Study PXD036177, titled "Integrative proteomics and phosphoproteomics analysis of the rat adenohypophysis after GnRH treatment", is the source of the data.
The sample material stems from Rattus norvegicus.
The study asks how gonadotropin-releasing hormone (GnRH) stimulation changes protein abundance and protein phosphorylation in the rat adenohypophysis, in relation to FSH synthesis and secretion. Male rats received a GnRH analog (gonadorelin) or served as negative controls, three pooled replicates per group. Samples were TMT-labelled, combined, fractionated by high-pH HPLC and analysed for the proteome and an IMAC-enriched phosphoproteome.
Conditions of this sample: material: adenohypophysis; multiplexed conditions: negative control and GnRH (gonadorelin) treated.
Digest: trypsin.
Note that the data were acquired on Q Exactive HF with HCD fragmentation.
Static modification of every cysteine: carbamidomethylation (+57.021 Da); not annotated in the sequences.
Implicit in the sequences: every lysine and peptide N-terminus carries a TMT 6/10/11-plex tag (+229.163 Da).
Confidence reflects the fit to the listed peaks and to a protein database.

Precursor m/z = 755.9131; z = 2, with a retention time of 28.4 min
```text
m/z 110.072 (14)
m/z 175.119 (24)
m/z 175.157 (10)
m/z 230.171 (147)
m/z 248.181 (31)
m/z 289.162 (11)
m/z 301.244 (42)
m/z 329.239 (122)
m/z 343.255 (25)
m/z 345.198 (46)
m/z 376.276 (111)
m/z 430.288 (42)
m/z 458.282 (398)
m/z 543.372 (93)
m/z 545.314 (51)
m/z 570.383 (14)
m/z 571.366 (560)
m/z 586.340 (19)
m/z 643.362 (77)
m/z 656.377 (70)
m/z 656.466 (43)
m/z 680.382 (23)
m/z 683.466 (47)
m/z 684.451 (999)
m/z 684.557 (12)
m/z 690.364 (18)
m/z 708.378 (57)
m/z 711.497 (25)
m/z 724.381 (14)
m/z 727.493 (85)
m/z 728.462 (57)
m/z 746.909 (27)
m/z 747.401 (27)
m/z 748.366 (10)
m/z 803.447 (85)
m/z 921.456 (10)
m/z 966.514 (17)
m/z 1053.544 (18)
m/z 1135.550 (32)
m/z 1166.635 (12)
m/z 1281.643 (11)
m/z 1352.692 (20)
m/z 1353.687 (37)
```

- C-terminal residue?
  Lysine, K.

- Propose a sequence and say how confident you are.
  DLSYPTNDK
Reliability: confident, 99%

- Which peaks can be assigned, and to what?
  458.282 → b2
230.171 → whole tag
376.276 → y1
803.447 → y5
708.378 → b4
545.314 → b3
345.198 → b1
430.288 → a2
1135.550 → b8
746.909 → precursor-H2O++
747.401 → precursor-NH3++
680.382 → a4
1053.544 → y7
690.364 → b4-H2O
966.514 → y6
1166.635 → y8

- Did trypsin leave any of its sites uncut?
  Missed sites: 0.